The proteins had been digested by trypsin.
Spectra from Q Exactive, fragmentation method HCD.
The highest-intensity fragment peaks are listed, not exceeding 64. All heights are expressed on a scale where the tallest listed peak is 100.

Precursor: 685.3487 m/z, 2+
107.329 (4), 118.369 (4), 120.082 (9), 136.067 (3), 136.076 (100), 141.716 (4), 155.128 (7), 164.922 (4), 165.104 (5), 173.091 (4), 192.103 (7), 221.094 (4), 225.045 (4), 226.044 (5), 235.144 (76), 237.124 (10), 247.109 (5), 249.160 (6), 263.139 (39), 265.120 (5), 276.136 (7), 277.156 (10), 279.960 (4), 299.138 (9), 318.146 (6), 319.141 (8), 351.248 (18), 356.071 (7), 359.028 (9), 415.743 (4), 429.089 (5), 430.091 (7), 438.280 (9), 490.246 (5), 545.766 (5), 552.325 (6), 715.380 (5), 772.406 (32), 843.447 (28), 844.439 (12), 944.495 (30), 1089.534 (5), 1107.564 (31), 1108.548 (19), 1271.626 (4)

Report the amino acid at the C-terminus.
Lysine, K.

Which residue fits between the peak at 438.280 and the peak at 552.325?
The difference is 114.045, which corresponds to asparagine (N), residue mass 114.043.

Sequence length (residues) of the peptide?
Residue count: 12.

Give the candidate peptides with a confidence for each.
VYYTAGYNSPVK[Label:13C(6)15N(2)]
How sure: almost certain

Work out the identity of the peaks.
immonium Y = 136.076 | a2 = 235.144 | b2 = 263.139 | y7 = 772.406 | y10 = 1107.564 | y9 = 944.495 | y8 = 843.447 | y3 = 351.248 | int YT-CO = 237.124 | int NSP = 299.138 | y4 = 438.280 | y1 = 155.128 | y5 = 552.325 | y6 = 715.380 | y10-H2O = 1089.534 | int YT-H2O = 247.109 | int YT = 265.120 | y10-NH3²⁺ = 545.766 | int GY = 221.094 | int TA = 173.091

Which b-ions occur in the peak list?
b2.

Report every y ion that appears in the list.
y1, y3, y4, y5, y6, y7, y8, y9 and y10.

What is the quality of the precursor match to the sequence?
With a calculated m/z of 685.3475, the error comes to +1.7 ppm.